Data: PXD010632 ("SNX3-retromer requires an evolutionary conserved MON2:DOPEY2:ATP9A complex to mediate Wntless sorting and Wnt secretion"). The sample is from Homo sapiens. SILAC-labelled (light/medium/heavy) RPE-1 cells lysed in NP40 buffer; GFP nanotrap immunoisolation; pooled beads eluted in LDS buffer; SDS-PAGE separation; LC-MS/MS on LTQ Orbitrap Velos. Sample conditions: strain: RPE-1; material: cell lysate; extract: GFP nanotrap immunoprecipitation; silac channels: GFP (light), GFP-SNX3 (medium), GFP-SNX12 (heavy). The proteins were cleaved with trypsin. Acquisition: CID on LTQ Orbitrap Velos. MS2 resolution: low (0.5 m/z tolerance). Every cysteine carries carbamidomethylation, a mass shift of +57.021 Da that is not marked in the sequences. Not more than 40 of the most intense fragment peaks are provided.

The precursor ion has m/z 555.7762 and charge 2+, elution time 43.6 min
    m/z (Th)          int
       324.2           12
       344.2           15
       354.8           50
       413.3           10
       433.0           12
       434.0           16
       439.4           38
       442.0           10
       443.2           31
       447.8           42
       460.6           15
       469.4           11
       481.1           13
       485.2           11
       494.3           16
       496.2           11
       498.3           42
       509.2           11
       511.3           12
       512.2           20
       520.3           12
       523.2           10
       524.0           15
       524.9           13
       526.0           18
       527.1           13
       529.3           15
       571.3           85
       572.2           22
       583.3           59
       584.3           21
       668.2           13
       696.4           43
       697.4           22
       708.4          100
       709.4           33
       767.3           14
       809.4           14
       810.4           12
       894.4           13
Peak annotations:
344.2 → y2
443.2 → y3
571.3 → y4
708.4 → y5
354.8 → y5++
894.4 → y6
447.8 → y6++
498.3 → y7++
668.2 → b5
767.3 → b6
512.2 → a4
572.2 → y4 iso1
709.4 → y5 iso1
Peptide candidates: {"DTWHQVYR[Label:13C(6)]": "secure"}
Modified residues: a heavy SILAC label on R8; Chemical formula: C44[13C]6H69N15O14; Calculated mass: 1109.5350 Da; Precursor mass error: +2.6 ppm; Matched intensity: 51%; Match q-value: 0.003; Protein match: Dynamin-like GTPase OPA1, mitochondrial (OPA1, O60313); Organism: Homo sapiens; Observed mass: 1109.538 Da; Residues whose order the peaks leave open: Y7-R8